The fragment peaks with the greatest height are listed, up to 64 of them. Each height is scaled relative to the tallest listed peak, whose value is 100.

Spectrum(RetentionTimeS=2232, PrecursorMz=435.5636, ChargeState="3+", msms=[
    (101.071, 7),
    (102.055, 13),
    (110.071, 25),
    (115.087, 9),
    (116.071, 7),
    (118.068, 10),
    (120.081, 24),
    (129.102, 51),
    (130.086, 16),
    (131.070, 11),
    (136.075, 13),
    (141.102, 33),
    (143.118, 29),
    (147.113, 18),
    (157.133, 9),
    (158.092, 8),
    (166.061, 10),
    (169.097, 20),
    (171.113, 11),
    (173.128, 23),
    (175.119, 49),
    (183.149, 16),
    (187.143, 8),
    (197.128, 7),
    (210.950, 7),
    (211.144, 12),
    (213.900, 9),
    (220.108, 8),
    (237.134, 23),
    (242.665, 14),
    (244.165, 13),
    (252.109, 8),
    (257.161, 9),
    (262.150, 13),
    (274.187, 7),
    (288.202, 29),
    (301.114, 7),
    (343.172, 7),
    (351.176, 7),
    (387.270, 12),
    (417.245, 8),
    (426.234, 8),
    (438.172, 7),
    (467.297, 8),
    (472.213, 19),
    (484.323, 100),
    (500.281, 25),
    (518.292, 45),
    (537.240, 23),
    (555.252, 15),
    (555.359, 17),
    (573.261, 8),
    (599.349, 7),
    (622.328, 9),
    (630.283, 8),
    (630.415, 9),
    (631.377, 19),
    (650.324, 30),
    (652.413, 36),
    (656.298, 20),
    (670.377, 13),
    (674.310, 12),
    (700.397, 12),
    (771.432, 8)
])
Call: RDAETTLTELR
Est. probability: 0.99
Alternatives: none
Modified residues: none; Molecular formula: C53H93N17O21; Monoisotopic mass: 1303.6732 Da; Bond coverage: 8 of 10; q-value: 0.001; Organism: Mus musculus; Specificity: one end was not made by the enzyme; Stretches of unproven order: R1-A3
Peaks accounted for:
175.119 y1
288.202 y2
417.245 y3
518.292 y4
631.377 y5
343.172 b3
472.213 b4
573.261 b5
674.310 b6
158.092 y1-NH3
500.281 y4-H2O
555.252 b5-H2O
656.298 b6-H2O
102.055 imm. E

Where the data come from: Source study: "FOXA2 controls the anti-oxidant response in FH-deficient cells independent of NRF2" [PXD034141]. The sample material stems from Mus musculus. Recorded for this sample: strain: Fh1fl/fl cell line; material: cells; genotype: wild type (Fh1 floxed); time: 48 hours culture; extract: RIME immunoprecipitation, on-bead tryptic digest. Cleavage enzyme: trypsin. Run on Q Exactive HF, fragmented with HCD.